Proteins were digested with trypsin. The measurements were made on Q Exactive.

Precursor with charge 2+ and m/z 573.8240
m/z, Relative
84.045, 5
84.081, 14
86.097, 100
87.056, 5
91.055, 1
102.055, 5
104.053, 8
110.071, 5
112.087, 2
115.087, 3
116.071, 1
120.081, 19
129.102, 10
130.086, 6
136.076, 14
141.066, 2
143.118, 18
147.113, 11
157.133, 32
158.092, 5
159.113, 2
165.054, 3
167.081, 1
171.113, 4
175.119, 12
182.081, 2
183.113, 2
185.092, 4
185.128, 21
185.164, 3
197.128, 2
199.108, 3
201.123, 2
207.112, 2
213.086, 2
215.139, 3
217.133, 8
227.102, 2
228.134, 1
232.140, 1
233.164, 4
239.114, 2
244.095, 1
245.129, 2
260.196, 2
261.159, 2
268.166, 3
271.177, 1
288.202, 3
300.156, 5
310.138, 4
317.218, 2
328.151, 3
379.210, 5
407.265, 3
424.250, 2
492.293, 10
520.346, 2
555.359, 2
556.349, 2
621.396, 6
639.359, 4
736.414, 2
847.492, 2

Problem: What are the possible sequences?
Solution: LADPETIFIK - 99%

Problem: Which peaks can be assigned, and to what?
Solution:
mz,ion
147.113,y1+
260.196,y2+
407.265,y3+
520.346,y4+
621.396,y5+
847.492,y7+
424.250,y7++
185.128,b2+
300.156,b3+
129.102,y1-H2O+
130.086,y1-NH3+
157.133,a2+
185.092,int DP-CO
197.128,int TI-H2O
199.108,int PE-CO
213.086,int DP
215.139,int TI
227.102,int PE
233.164,int IF-CO
261.159,int IF
310.138,int PET-H2O
328.151,int PET
84.045,E-H2O immonium
84.081,K-NH3 immonium
86.097,L/I immonium
102.055,E immonium
120.081,F immonium